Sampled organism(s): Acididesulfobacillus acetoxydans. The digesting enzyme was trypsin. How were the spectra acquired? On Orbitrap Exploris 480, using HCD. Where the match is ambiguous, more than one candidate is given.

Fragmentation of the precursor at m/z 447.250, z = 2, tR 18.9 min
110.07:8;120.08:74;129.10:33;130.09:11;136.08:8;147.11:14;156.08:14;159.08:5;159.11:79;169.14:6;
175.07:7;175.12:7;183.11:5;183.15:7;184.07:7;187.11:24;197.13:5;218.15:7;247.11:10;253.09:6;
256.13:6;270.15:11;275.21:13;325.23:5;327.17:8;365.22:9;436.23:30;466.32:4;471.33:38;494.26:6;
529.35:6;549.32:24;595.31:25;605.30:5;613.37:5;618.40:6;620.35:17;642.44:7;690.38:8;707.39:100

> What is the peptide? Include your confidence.
* SVSALGGFR, probability 99%

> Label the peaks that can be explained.
120.08 imm F | 159.08 int(SA) | 159.11 a2 | 175.12 y1 | 187.11 b2 | 256.13 b3-H2O | 327.17 b4-H2O | 436.23 y4 | 549.32 y5 | 620.35 y6 | 707.39 y7